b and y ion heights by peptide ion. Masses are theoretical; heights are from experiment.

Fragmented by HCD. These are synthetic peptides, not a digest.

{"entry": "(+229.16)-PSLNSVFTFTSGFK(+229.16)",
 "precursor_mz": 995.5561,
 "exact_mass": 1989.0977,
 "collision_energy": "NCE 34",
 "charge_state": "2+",
 "peaks": [[376.276, 100, "y(1)+"], [414.255, 49, "b(2)+"], [523.344, 29, "y(2)+"], [527.339, 57, "b(3)+"], [580.366, 58, "y(3)+"], [641.382, 63, "b(4)+"], [667.398, 56, "y(4)+"], [728.414, 64, "b(5)+"], [768.445, 46, "y(5)+"], [827.482, 76, "b(6)+"], [915.514, 36, "y(6)+"], [974.551, 51, "b(7)+"], [1016.561, 48, "y(7)+"], [1075.599, 24, "b(8)+"], [1163.630, 52, "y(8)+"], [1222.667, 12, "b(9)+"], [1262.698, 14, "y(9)+"], [1323.715, 11, "b(10)+"], [1349.730, 19, "y(10)+"], [1463.773, 15, "y(11)+"], [1467.768, 6, "b(12)+"], [1614.837, 6, "b(13)+"]]}

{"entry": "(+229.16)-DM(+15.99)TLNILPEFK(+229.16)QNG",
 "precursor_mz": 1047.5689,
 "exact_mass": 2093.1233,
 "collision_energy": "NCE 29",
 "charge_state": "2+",
 "peaks": [[345.197, 13, "b(1)+"], [492.233, 4, "b(2)+"], [593.280, 6, "b(3)+"], [675.399, 10, "y(4)+"], [706.364, 10, "b(4)+"], [820.407, 15, "b(5)+"], [822.467, 13, "y(5)+"], [889.002, 15, "b(11)++"], [933.491, 23, "b(6)+"], [953.031, 13, "b(12)++"], [1010.053, 10, "b(13)++"], [1046.575, 36, "b(7)+"], [1048.562, 100, "y(7)+"], [1161.646, 31, "y(8)+"], [1274.731, 7, "y(9)+"], [1388.774, 11, "y(10)+"], [1501.858, 6, "y(11)+"], [1602.905, 2, "y(12)+"]]}

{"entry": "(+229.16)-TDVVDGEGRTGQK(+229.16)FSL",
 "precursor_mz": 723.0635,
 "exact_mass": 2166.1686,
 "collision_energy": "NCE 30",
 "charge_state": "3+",
 "peaks": [[446.245, 22, "b(2)+"], [611.859, 33, "y(9)++"], [704.891, 100, "y(11)++"], [759.409, 44, "b(5)+"], [861.473, 11, "y(14)++"]]}